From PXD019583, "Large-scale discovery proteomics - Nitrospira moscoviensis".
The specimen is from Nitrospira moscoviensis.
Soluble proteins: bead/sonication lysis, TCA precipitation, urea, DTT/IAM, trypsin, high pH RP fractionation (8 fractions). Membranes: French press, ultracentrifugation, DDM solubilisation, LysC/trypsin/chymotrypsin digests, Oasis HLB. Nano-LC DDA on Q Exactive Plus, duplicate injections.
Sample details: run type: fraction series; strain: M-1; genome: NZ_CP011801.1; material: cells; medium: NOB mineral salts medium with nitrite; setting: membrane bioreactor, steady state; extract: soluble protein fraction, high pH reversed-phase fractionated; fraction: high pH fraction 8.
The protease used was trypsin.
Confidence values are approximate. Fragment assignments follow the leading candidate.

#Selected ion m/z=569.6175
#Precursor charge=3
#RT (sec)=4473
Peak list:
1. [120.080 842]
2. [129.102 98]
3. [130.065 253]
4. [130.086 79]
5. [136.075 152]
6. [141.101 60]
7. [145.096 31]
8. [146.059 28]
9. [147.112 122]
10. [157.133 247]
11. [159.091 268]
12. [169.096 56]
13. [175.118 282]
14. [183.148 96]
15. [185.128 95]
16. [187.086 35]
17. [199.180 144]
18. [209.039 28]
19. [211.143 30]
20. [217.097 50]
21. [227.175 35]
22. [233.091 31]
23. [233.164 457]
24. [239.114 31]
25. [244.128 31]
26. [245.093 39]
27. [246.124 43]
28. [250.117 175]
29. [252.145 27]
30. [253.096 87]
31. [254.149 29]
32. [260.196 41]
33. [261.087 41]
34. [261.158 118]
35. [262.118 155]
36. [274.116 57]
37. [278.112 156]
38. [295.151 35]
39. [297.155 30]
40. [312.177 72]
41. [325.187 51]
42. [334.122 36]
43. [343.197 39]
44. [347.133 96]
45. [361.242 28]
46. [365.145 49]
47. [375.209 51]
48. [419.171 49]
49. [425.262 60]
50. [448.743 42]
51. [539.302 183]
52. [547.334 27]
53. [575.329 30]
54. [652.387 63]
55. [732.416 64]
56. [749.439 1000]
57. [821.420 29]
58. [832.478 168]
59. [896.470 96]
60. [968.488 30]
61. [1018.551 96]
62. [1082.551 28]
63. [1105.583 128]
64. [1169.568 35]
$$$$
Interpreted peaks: y1 175.118 | y2 312.177 | y3 425.262 | y4 539.302 | y5 652.387 | y6 749.439 | y7 896.470 | y7++ 448.743 | y8 1082.551 | b2 261.158 | y2-NH3 295.151 | y6-NH3 732.416 | y7-CH4SO 832.478 | y8-CH4SO 1018.551 | y9-CH4SO 1105.583 | a2 233.164 | PL-CO internal 183.148 | PL internal 211.143 | M[+15.9949]P internal 245.093 | SW-CO internal 246.124 | NY-CO internal 250.117 | FN internal 262.118 | SW internal 274.116 | NY internal 278.112 | PLN internal 325.187 | WM[+15.9949] internal 334.122 | NYS-H2O internal 347.133 | NYS internal 365.145 | PLNLH internal 575.329 | imm F 120.080 | imm Y 136.075 | imm W 159.091
Best hit: IFNYSWM[+15.9949]PLNLHR, 0.99
Modified residues: oxidation on M7 | Chemical formula: C80H115N21O19S | Calculated monoisotopic mass: 1705.8399 Da | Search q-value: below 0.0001 | From protein: Uncharacterized protein (NITMOv2_0732, A0A0K2G884) | Species: Nitrospira moscoviensis | Order not shown by the fragments: I1-F2, N3-S5